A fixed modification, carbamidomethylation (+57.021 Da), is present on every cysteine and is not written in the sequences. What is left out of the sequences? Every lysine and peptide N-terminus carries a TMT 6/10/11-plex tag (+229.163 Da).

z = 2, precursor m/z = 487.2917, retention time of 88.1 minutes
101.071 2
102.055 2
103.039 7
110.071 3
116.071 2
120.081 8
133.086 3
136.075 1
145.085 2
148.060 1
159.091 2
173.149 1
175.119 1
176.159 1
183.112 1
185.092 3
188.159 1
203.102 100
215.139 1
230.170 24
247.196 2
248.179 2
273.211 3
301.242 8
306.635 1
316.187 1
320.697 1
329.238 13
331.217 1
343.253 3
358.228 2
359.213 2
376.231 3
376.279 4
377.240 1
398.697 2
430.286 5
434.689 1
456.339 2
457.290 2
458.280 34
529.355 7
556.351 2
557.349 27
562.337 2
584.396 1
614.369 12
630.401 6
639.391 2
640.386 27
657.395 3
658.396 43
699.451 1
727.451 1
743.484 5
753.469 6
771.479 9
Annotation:
203.102: y2 +PS
316.187: y3 +L
329.238: b1 +V
458.280: b2 +E
557.349: b3 +V
658.396: b4 +T
771.479: b5 +L
185.092: y2-H2O
640.386: b4-H2O
753.469: b5-H2O
301.242: a1
430.286: a2
529.355: a3
630.401: a4
743.484: a5
215.139: internal-TL
102.055: immonium E
230.170: cleaved tag
Candidates:
  VEVTLPS [high, 90%]
Mods: only the fixed ones
Error: -0.6 ppm
Backbone bonds with an ion: 5 of 6
Protein match: Fc gamma binding protein (FCGBP, A0A3Q2I7S8)
Position in protein: 1498-1504
Protein's organism: Equus caballus
Order taken from the database: P6-S7

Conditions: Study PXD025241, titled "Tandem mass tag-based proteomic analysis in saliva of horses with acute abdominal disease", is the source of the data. Derived from Equus caballus. Proteins were cut into peptides with trypsin. Acquisition was done on Q Exactive Plus.